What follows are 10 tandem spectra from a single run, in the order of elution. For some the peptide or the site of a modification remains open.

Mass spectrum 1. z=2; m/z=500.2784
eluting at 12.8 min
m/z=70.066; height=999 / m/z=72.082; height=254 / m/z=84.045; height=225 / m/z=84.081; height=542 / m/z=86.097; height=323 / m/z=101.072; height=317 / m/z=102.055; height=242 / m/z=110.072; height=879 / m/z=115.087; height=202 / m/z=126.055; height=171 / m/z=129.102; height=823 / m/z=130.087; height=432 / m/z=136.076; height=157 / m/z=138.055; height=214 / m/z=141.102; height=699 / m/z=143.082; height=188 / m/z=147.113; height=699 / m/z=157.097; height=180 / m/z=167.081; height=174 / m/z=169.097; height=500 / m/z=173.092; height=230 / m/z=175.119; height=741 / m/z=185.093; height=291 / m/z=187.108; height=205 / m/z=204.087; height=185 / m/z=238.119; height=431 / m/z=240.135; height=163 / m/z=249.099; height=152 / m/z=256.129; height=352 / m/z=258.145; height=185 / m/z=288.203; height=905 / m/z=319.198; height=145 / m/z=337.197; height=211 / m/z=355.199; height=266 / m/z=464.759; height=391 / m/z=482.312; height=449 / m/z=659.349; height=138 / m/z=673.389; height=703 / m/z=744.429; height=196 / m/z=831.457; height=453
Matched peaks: 147.113 (y1) | 319.198 (y3) | 673.389 (y6) | 337.197 (y6++) | 744.429 (y7) | 831.457 (y8) | 464.759 (y9++) | 169.097 (b2) | 256.129 (b3) | 129.102 (y1-H2O) | 130.087 (y1-NH3) | 238.119 (b3-H2O) | 141.102 (a2) | 157.097 (internal-PS-CO) | 167.081 (internal-PS-H2O) | 173.092 (internal-TA) | 185.093 (internal-PS) | 240.135 (internal-APA) | 258.145 (internal-AK[Carboxymethyl]) | 355.199 (internal-PAK[Carboxymethyl]) | 70.066 (imm(P)) | 84.081 (imm(K-NH3))
Putative peptide: APSAPAK[Carboxymethyl]TAK (0.70)

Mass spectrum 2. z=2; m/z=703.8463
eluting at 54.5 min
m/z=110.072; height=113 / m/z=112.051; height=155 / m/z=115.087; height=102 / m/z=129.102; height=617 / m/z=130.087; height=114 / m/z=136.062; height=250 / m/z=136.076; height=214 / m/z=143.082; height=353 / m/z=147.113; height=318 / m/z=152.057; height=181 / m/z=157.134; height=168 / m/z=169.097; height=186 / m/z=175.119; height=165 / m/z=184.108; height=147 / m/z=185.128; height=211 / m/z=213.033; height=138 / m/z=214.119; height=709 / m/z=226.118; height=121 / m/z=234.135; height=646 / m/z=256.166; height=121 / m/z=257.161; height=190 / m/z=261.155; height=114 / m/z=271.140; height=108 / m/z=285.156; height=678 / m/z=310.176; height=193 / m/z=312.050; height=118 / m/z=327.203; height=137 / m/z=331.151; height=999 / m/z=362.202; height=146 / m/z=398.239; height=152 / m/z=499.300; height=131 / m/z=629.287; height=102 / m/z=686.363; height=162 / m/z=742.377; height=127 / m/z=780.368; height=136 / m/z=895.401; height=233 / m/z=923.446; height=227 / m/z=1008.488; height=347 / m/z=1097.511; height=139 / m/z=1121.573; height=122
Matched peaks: 147.113 (y1) | 310.176 (y2) | 629.287 (b5) | 742.377 (b6) | 1097.511 (b9) | 129.102 (y1-H2O) | 130.087 (y1-NH3) | 136.076 (imm(Y))
Putative peptide: IDRN[Deamidated]EIPEEYK (0.75)

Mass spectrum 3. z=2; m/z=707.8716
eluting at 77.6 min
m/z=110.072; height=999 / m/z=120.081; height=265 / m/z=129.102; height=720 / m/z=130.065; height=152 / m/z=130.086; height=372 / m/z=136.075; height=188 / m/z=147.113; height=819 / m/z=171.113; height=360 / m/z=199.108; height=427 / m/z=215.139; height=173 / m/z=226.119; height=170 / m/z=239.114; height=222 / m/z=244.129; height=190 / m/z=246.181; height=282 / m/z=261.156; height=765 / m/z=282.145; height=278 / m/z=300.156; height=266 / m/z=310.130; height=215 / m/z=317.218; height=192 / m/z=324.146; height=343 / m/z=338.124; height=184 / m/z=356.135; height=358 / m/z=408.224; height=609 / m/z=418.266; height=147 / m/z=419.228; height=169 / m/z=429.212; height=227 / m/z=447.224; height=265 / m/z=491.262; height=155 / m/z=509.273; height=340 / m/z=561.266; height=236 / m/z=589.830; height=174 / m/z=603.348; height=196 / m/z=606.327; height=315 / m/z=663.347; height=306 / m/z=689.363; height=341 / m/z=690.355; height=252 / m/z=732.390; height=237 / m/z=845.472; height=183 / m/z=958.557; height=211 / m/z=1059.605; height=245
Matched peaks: 147.113 (y1) | 246.181 (y2) | 317.218 (y3) | 418.266 (y4) | 603.348 (y6) | 732.390 (y7) | 845.472 (y8) | 958.557 (y9) | 1059.605 (y10) | 356.135 (b2) | 129.102 (y1-H2O) | 130.086 (y1-NH3) | 589.830 (y11-H2O++) | 338.124 (b2-H2O) | 110.072 (imm(H))
Putative peptide: W[Dioxidation]HTLIEANTAVK (0.90)
Order not fixed by the main ion series: W1-H2, A7-N8

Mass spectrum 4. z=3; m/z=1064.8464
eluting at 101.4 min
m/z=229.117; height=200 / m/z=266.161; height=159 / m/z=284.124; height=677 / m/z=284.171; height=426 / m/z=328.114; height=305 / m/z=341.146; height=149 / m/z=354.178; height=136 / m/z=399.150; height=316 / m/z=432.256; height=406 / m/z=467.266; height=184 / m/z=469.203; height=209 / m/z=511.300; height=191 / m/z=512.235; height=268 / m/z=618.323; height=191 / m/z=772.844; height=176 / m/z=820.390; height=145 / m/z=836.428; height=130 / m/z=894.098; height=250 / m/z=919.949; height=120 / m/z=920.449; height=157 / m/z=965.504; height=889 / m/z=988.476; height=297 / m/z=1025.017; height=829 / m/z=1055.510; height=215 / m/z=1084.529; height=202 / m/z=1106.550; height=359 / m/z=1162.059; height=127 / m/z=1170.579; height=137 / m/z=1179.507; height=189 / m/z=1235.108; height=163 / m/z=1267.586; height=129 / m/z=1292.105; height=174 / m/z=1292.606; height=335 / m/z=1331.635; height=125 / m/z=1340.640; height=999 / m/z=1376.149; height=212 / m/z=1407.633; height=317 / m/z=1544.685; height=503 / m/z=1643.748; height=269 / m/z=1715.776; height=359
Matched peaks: 284.171 (y5++) | 988.476 (y8) | 1715.776 (y15) | 229.117 (b2) | 920.449 (b17++)
Putative peptide: IDYDLVN[Deamidated]SVPMNIHGIGFSEEYEHPSVK as its M+2 isotope (0.15) / IDYDLVNSVPMNIHGIGFSEEYEHPSVK as its M+3 isotope (0.10) / IDYDLVNSVPMN[Deamidated]IHGIGFSEEYEHPSVK as its M+2 isotope (0.05)
Either deamidation, or the instrument picked a heavier isotope.

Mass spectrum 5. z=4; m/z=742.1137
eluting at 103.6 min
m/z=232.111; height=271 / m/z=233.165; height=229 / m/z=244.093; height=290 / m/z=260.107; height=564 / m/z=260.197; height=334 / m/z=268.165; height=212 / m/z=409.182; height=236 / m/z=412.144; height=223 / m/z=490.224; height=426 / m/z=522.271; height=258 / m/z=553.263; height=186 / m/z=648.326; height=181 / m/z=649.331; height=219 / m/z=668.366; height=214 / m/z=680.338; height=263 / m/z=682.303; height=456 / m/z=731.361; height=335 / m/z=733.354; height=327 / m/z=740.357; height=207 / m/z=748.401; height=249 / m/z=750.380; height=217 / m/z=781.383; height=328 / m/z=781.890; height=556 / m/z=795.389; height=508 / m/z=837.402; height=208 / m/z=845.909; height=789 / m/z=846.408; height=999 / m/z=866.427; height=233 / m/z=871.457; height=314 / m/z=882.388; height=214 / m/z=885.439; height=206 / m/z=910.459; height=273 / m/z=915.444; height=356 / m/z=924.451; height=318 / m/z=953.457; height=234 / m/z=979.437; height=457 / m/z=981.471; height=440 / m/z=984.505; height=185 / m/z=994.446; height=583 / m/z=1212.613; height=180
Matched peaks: 649.331 (y5) | 748.401 (y6) | 680.338 (y12++) | 781.383 (y14++) | 845.909 (y15++) | 981.471 (y18++) | 871.457 (b8) | 915.444 (b18++) | 846.408 (y7-NH3) | 837.402 (y15-NH3++) | 740.357 (b7-H2O) | 781.890 (y14++ M+1)
Putative peptide: KVDENATLMN[Deamidated]GVETTGPARDDVPETFR as its M+2 isotope (0.75) / KVDENATLMNGVETTGPARDDVPETFR as its M+3 isotope (0.15)
Either deamidation, or the instrument picked a heavier isotope.

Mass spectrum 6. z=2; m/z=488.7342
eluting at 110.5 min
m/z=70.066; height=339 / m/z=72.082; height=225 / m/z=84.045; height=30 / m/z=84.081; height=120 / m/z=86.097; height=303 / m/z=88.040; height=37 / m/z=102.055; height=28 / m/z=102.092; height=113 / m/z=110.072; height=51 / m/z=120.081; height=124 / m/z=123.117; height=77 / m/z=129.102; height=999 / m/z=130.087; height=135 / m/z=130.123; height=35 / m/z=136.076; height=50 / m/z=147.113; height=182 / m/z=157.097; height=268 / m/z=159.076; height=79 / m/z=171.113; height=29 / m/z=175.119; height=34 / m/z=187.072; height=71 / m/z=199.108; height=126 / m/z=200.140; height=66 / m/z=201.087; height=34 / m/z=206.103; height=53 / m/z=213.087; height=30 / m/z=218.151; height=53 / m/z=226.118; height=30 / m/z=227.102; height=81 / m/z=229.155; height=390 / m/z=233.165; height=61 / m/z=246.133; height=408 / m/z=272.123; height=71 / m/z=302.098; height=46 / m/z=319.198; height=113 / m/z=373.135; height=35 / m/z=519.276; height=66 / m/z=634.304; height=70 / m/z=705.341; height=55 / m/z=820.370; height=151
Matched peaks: 147.113 (y1) | 218.151 (y2) | 319.198 (y3) | 519.276 (y5) | 634.304 (y6) | 705.341 (y7) | 820.370 (y8) | 157.097 (b2) | 272.123 (b3) | 130.087 (y1-NH3) | 200.140 (y2-H2O) | 129.102 (a2) | 159.076 (internal-DA-CO) | 187.072 (internal-DA) | 201.087 (internal-AE) | 302.098 (internal-DAD) | 373.135 (internal-DADA) | 72.082 (imm(V)) | 84.045 (imm(E-H2O)) | 84.081 (imm(K-NH3)) | 88.040 (imm(D)) | 102.055 (imm(E))
Putative peptide: GVDADAETAK (0.99)
Peptide ends: one end was not made by the enzyme | Order not fixed by the main ion series: G1-V2, A6-E7

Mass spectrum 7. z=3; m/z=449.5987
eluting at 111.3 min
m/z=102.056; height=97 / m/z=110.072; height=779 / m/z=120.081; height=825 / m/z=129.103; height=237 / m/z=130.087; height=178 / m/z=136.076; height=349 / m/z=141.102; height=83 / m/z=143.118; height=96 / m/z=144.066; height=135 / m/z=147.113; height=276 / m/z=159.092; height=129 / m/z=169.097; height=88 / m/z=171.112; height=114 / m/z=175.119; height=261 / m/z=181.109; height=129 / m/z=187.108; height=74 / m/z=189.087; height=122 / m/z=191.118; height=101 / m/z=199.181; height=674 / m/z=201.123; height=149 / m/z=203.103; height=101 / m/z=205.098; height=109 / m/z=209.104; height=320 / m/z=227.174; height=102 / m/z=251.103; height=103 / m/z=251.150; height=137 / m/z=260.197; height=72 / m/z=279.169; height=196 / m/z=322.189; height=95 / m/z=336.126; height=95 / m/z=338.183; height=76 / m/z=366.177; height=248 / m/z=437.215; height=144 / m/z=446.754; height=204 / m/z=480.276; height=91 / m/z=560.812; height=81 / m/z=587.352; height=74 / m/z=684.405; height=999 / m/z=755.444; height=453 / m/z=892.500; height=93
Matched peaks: 175.119 (y1) | 587.352 (y5) | 684.405 (y6) | 755.444 (y7) | 892.500 (y8) | 446.754 (y8++) | 560.812 (y10++) | 227.174 (b2) | 199.181 (a2) | 141.102 (internal-AP-CO) | 169.097 (internal-AP) | 181.109 (internal-HA-CO) | 209.104 (internal-HA) | 251.150 (internal-LH) | 322.189 (internal-LHA) | 366.177 (internal-N[Deamidated]LH) | 437.215 (internal-N[Deamidated]LHA) | 102.056 (imm(E)) | 110.072 (imm(H))
Putative peptide: LIN[Deamidated]LHAPAEVLR (0.95)
Order not fixed by the main ion series: N3-L4, A8-L11

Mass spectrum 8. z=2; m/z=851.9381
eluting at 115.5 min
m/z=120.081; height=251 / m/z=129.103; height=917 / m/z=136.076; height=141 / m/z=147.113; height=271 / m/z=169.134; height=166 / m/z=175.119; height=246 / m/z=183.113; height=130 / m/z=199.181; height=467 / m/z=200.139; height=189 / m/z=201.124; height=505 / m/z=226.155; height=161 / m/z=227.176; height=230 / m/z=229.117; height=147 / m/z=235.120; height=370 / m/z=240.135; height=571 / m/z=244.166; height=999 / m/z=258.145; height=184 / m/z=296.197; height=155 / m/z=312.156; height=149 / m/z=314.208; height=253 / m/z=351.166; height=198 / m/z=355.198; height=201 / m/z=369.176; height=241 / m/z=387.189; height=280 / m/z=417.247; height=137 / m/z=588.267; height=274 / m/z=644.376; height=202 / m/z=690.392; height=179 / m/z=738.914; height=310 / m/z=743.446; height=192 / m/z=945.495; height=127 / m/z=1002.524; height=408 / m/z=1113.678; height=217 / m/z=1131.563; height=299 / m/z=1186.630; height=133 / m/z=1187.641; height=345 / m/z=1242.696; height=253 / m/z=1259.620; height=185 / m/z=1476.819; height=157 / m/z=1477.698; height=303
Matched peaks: 147.113 (y1) | 244.166 (y2) | 1186.630 (y10) | 258.145 (b2) | 387.189 (b3) | 129.103 (y1-H2O) | 226.155 (y2-H2O) | 355.198 (y3-H2O) | 240.135 (b2-H2O) | 369.176 (b3-H2O) | 312.156 (internal-PVD) | 588.267 (internal-PVDFE) | 120.081 (imm(F)) | 1187.641 (y10 M+1)
Putative peptide: EKEEPVDFEILEPK as its M+1 isotope (0.90)
Order not fixed by the main ion series: E1-K2, P5-E12

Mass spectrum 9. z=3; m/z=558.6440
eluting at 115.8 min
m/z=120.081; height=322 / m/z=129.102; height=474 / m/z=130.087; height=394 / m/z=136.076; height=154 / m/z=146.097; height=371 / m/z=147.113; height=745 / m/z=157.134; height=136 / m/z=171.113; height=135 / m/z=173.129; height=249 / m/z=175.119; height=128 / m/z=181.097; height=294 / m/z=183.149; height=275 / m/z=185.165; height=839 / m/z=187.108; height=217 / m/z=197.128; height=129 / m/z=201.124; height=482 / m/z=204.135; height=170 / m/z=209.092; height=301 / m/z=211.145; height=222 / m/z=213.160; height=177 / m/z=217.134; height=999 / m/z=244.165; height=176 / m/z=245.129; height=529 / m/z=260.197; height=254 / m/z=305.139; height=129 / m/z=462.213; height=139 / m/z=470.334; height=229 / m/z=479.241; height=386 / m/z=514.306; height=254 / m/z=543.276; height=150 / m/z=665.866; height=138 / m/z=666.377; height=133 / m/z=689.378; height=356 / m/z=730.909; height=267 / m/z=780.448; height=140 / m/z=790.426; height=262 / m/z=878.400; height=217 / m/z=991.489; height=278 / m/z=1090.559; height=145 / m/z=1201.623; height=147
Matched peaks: 147.113 (y1) | 665.866 (y14++) | 245.129 (b2) | 1201.623 (b12) | 129.102 (y1-H2O) | 130.087 (y1-NH3) | 217.134 (a2) | 120.081 (imm(F))
Putative peptide: [Delta:H(2)C(2)]-AFVAIGDHAGHVGLGVK (0.30)

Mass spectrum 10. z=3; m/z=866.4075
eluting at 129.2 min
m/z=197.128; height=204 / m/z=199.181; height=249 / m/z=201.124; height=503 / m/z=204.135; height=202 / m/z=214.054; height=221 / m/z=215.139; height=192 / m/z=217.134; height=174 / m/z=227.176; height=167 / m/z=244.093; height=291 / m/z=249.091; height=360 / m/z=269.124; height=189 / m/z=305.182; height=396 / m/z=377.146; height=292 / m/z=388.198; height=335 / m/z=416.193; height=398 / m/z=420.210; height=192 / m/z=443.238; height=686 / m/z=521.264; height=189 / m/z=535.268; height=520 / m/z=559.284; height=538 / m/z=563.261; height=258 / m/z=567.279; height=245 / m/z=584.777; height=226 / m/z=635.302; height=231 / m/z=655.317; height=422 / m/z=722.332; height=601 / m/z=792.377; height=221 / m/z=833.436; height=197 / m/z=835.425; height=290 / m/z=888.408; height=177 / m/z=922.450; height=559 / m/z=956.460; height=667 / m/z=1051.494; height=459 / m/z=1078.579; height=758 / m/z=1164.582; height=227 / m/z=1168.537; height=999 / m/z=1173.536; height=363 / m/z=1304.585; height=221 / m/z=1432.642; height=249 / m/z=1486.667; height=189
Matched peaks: 204.135 (y2) | 305.182 (y3) | 420.210 (y4) | 521.264 (y5) | 635.302 (y6) | 722.332 (y7) | 835.425 (y8) | 922.450 (y9) | 1051.494 (y10) | 1164.582 (y11) | 201.124 (b2) | 1173.536 (b10) | 1304.585 (b11) | 1432.642 (b12)
Putative peptide: SLNEEVDRTEMQLESLSNTDTGK as its M+1 isotope (0.99)
Order not fixed by the main ion series: S1-L2, N3-E10, G22-K23

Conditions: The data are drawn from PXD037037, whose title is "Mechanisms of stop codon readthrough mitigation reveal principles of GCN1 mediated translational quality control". Organisms in this study: Caenorhabditis elegans and Homo sapiens. The proteins were cleaved with trypsin. Instrument: Q Exactive HF (fragmentation by HCD).